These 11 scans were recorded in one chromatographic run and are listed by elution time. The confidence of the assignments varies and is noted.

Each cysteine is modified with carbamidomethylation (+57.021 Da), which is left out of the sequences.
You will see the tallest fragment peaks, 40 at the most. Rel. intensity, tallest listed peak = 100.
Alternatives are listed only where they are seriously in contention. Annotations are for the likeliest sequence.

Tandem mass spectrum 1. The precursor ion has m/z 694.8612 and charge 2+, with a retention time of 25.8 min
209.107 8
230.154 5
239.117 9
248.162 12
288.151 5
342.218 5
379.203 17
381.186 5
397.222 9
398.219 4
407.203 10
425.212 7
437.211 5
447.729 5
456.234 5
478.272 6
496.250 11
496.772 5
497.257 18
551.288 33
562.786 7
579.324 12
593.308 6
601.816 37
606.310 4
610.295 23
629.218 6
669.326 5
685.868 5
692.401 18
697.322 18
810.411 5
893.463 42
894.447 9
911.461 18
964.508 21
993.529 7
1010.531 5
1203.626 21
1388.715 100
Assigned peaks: nothing assigned
Putative peptide: unassigned
Neutral mass: 1387.708 Da

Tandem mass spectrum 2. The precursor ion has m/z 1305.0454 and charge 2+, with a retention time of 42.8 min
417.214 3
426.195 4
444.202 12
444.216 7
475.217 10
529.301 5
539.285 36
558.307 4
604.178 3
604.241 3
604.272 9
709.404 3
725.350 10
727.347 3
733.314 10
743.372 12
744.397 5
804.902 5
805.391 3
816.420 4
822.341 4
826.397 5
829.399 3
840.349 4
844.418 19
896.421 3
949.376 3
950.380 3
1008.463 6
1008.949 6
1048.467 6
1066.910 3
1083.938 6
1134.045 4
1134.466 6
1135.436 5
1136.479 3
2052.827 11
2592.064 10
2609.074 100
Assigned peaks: 426.195 b4-H2O | 444.216 b4 | 475.217 y4 | 539.285 b5-H2O | 604.272 y5 | 725.350 b6-H2O | 733.314 y6 | 743.372 b6 | 826.397 b7-H2O | 844.418 b7 | 1135.436 y10 | 2052.827 y18
Putative peptide: DNLTLWTSDNQADGDETEEGRQN(deam) - uncertain; else DNLTLWTSDNQADGDETEEGRQ(deam)N - outside chance
Same sequence; the site is what is uncertain.
Neutral mass: 2608.076 Da

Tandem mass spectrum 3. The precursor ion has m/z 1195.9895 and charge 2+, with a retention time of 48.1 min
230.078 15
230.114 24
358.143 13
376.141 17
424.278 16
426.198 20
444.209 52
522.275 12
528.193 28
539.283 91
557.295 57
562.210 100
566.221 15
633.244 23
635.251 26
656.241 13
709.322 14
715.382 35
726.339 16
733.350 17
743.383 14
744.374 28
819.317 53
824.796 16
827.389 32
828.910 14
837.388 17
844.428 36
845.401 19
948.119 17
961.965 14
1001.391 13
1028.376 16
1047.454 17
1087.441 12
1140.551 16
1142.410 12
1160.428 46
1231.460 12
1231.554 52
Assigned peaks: 230.078 b2 | 358.143 y4-H2O | 376.141 y4 | 426.198 b4-H2O | 444.209 b4 | 528.193 int PDEGE | 539.283 b5-H2O | 557.295 b5 | 633.244 y7 | 715.382 a6 | 726.339 b6-NH3 | 743.383 b6 | 819.317 y9 | 827.389 b7-NH3 | 844.428 b7 | 1142.410 y12-H2O | 1160.428 y12 | 1231.460 y13 | 1231.554 b11
Putative peptide: DNLTLWTSDNAPDEGEGGE(me)GGEN - outside chance; else DNLTLWTSDNAPDEGE(me)GGEGGEN - outside chance
Same sequence; the site is what is uncertain.
Neutral mass: 2389.964 Da

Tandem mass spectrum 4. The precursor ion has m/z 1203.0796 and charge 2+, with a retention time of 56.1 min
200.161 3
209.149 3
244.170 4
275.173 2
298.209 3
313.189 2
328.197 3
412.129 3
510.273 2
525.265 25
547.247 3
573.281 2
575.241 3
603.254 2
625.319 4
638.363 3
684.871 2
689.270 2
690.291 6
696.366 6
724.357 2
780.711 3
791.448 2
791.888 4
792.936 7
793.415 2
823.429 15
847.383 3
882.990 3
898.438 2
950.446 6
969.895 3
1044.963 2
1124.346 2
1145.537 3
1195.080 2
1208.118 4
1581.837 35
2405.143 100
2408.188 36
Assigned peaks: nothing assigned
Putative peptide: not identified
Neutral mass: 2404.145 Da

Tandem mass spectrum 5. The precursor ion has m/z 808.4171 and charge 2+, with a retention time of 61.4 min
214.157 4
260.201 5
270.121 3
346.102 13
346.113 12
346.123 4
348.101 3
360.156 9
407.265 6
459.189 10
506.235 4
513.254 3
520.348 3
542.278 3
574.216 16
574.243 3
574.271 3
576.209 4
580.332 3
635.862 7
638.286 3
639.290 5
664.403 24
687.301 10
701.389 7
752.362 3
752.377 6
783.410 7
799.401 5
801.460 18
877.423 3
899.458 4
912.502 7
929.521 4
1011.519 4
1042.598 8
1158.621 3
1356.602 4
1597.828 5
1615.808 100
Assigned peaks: 260.201 y2 | 346.102 b3 | 360.156 int MLD | 407.265 y3 | 459.189 b4 | 520.348 y4 | 574.216 b5 | 635.862 y11 2+ | 664.403 y6 | 687.301 b6 | 701.389 y12 2+ | 799.401 precursor-H2O 2+ | 801.460 y7 | 912.502 y8-NH3 | 929.521 y8 | 1042.598 y9 | 1615.808 precursor
Putative peptide: (fo)-GEMLDLQHGSLFLK - probable
Precursor error: +7.5 ppm; Explained intensity: 73%; Neutral mass: 1614.820 Da; Residues the ladder does not order: G1-E2, G9-S10, L13-K14

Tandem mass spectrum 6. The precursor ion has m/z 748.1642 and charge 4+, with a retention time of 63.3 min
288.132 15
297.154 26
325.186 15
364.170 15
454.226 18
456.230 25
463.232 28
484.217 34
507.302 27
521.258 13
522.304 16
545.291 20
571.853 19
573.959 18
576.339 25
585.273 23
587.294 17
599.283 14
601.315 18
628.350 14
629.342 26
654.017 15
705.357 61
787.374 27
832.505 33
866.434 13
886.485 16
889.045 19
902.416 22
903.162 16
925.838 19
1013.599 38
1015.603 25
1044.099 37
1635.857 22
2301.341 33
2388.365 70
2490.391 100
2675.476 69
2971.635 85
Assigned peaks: nothing assigned
Putative peptide: unassigned
Neutral mass: 2988.628 Da

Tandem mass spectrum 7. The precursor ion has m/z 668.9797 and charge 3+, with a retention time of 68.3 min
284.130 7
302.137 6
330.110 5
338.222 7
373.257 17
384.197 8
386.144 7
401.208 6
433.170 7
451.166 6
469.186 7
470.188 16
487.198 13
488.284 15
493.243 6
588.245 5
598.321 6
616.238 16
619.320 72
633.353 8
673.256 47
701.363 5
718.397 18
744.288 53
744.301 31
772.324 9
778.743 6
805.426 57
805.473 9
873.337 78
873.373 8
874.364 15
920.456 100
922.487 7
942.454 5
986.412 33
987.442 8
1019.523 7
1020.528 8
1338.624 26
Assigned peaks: 302.137 int VDS | 373.257 y3 | 386.144 b3 | 401.208 int VDSV | 469.186 b4-H2O | 487.198 b4 | 488.284 y4 | 588.245 a5 | 616.238 b5 | 619.320 y5 | 673.256 b6 | 701.363 y6-NH3 | 718.397 y6 | 744.301 b7 | 805.426 y7 | 873.337 b8 | 920.456 y8 | 986.412 b9 | 1019.523 y9 | 1020.528 y9 M+1
Putative peptide: (fo)-GHYTEGAELVDSVMDVVR - probable
Precursor error: -4.3 ppm; Explained intensity: 71%; Neutral mass: 2003.917 Da; Residues the ladder does not order: G1-Y3, V16-R18

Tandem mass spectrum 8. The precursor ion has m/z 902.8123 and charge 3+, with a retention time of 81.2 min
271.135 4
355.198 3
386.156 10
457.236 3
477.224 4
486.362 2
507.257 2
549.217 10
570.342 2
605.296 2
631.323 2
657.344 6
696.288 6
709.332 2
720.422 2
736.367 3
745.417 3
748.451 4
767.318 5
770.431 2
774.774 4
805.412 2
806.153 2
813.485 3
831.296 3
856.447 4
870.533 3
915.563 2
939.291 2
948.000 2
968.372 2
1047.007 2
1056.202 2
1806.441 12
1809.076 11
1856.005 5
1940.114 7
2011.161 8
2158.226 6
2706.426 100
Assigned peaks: 355.198 int EKP | 386.156 b3 | 549.217 b4 | 696.288 b5 | 748.451 y14 2+ | 767.318 b6 | 1809.076 y17 | 1940.114 y18 | 2011.161 y19 | 2158.226 y20 | 2706.426 precursor
Putative peptide: (fo)-ELDYFAMALEKPQRPFLAILGGAK - uncertain
Neutral mass: 2705.415 Da

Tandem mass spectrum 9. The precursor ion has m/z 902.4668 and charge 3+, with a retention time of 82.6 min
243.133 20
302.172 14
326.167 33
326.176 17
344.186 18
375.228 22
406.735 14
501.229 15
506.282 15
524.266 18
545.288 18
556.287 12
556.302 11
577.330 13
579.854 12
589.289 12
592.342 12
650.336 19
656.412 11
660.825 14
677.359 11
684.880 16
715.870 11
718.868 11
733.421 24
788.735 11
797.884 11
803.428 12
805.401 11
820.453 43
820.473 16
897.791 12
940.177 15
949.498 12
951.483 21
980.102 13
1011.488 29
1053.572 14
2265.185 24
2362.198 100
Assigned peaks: 243.133 b2 | 302.172 int SLT | 326.167 b3-H2O | 344.186 b3 | 375.228 y3 | 524.266 b5-H2O | 577.330 y5 | 718.868 b13-NH3 2+ | 733.421 y7 | 803.428 y8-NH3 | 820.453 y8 | 951.483 y9 | 2265.185 y21 | 2362.198 y22
Putative peptide: (fo)-LTTPTYGDLNHLVSLTMSGVTTSLR - outside chance
Neutral mass: 2704.379 Da

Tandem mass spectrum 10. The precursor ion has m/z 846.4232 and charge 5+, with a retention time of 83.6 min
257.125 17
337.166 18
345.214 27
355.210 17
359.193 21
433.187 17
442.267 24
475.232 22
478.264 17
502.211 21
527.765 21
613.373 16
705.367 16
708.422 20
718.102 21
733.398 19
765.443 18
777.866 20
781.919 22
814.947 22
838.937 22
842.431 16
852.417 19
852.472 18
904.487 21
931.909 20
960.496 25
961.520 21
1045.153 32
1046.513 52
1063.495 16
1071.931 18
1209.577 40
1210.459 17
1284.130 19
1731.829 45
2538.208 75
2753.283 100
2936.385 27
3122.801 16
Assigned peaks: nothing assigned
Putative peptide: unknown
Neutral mass: 4227.080 Da

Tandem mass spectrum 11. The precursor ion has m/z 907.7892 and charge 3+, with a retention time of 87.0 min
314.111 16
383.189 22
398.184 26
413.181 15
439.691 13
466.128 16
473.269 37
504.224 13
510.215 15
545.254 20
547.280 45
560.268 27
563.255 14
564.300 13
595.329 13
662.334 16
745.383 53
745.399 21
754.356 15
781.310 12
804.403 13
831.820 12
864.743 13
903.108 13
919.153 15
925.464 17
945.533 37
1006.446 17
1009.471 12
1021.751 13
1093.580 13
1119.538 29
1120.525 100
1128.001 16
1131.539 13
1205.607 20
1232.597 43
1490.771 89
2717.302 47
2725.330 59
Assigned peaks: 398.184 int PWN | 439.691 b8 2+ | 473.269 y8 2+ | 545.254 int PWNF | 560.268 b10 2+ | 745.383 y12 2+ | 945.533 y8 | 1006.446 b9 | 1119.538 b10 | 1205.607 y21-NH3 2+ | 1232.597 b11
Putative peptide: (fo)-HEPIGVCGQIIPWNFPLVMTAWK - outside chance
Neutral mass: 2720.346 Da

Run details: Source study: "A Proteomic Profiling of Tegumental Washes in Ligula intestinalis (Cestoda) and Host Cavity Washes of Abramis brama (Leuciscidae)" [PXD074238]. The study characterises the host–parasite interface between Ligula intestinalis plerocercoids and their fish host, the common bream. Proteomes of tegumental washes from the parasite surface and of body cavity washes from infected and uninfected bream were compared, with each sample run in duplicate. Protein digestion was performed with trypsin. Run on timsTOF Pro.